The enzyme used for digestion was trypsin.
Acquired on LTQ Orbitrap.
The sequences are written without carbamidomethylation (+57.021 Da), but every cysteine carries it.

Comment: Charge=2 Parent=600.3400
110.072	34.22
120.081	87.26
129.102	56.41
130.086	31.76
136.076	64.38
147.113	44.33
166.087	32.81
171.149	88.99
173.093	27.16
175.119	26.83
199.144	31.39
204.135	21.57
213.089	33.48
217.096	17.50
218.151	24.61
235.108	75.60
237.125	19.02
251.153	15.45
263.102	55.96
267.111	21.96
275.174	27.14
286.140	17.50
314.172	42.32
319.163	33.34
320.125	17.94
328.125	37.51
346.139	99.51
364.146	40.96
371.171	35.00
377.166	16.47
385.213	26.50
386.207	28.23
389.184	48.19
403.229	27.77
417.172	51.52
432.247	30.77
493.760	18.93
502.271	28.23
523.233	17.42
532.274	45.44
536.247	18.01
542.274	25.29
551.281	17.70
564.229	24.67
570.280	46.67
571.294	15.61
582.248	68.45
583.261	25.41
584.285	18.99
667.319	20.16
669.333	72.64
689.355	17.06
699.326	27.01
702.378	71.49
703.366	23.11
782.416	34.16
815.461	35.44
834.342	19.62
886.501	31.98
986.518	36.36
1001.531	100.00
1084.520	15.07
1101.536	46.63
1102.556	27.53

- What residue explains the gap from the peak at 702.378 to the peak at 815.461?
  The peaks are 113.083 apart, matching leucine or isoleucine (L/I) with residue mass 113.084.

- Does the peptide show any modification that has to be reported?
  The answer is no.

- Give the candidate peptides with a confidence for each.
  VVDALGNVIDGK [90%]

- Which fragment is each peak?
  129.102 y1-H2O
130.086 y1-NH3
147.113 y1
171.149 a2
199.144 b2
204.135 y2
286.140 internal-VDA
314.172 b3
319.163 y3
385.213 b4
432.247 y4
702.378 y7
815.461 y8
886.501 y9
1001.531 y10